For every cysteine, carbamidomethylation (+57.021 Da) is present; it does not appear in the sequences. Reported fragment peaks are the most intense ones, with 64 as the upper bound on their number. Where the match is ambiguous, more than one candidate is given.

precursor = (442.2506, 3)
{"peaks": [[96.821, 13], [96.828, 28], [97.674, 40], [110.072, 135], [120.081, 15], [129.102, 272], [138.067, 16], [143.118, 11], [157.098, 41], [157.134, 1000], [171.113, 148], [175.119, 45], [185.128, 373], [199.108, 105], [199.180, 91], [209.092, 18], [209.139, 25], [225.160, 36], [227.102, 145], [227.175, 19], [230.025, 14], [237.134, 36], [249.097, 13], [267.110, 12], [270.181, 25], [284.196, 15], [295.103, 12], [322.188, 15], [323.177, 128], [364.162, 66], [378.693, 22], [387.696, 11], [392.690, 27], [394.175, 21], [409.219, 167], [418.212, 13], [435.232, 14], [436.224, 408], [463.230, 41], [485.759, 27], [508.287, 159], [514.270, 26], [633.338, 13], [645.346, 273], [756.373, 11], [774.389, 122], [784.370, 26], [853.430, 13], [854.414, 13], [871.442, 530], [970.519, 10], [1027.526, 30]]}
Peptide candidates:
- ALIGVPEHVSFR (confidence 0.99)
Modifications: none; Bonds covered: 10 of 11; Source protein: Ribosomal protein L30 ferredoxin-like fold domain-containing protein (LtaPh_0408300, A0A640K8G1); Residues: 208-219; Species: Leishmania tarentolae; Precursor neutral mass: 1323.730 Da
Explained peaks:
a2: 157.134
y7: 871.442
y7 2+: 436.224
b2: 185.128
y5: 645.346
int. GV-CO: 129.102
y3: 409.219
y4: 508.287
int. IG: 171.113
int. PE: 227.102
imm. H: 110.072
y5 2+: 323.177
y6: 774.389
int. PE-CO: 199.108
int. LI-CO: 199.180
int. PEH: 364.162
y1: 175.119
int. VPEH: 463.230
int. GV: 157.098
int. HV: 237.134
y9: 1027.526
y8 2+: 485.759
y9 2+: 514.270
int. HV-CO: 209.139
int. IGV: 270.181
y6-H2O 2+: 378.693
int. LI: 227.175
int. PE-H2O: 209.092
y2: 322.188
int. LIG: 284.196
imm. F: 120.081
y7-NH3: 854.414
y7-H2O: 853.430
int. EH-H2O: 249.097
int. EH: 267.110
y6 2+: 387.696
int. IG-CO: 143.118
y6-H2O: 756.373

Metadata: The study covers Leishmania tarentolae and Trypanosoma cruzi cruzi. Proteins precipitated in cold ammonium acetate/methanol, digested with trypsin, analysed by nanoLC-MS/MS on a Q Exactive Plus with EASY-nanoLC 1000, label-free. Proteolysis was carried out with trypsin. The fragmentation method was HCD.